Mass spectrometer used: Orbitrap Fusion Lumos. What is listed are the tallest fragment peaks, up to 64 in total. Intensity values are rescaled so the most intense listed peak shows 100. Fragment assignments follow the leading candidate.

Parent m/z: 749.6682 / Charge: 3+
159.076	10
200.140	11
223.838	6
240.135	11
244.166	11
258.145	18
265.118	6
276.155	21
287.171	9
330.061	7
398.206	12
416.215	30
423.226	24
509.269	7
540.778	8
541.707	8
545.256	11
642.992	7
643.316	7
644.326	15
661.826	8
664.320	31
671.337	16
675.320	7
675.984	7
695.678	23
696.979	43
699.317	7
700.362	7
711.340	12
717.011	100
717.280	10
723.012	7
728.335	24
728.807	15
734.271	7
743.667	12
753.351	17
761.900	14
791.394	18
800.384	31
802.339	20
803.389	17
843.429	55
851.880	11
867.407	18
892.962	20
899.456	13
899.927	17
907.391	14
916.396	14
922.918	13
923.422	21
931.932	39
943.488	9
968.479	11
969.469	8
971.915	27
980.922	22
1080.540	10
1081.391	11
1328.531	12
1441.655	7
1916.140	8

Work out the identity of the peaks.
* 276.155 = y2 +EK
* 423.226 = y3 +F
* 671.337 = y5 +TF
* 800.384 = y6 +E
* 899.456 = y7 +V
* 728.807 = y11++
* 802.339 = y12++ +F
* 851.880 = y13++ +V
* 916.396 = y14++ +E
* 980.922 = y15++ +E
* 696.979 = y16+++ +K
* 159.076 = b2 +SA
* 287.171 = b3 +K
* 416.215 = b4 +E
* 545.256 = b5 +E
* 644.326 = b6 +V
* 791.394 = b7 +F
* 258.145 = y2-H2O
* 968.479 = y8-H3PO4
* 753.351 = y12-H3PO4++
* 867.407 = y14-H3PO4++
* 907.391 = y14-H2O++
* 931.932 = y15-H3PO4++
* 971.915 = y15-H2O++
* 398.206 = b4-H2O
* 675.320 = b12-H3PO4++
* 717.011 = parent-H3PO4+++
* 728.335 = parent-CH4SO+++
* 743.667 = parent-H2O+++
* 200.140 = internal-AK
* 969.469 = y8-H3PO4 M+1

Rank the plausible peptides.
SAKEEVFKDM[Oxidation]S[Phospho]VETFFEK (0.99)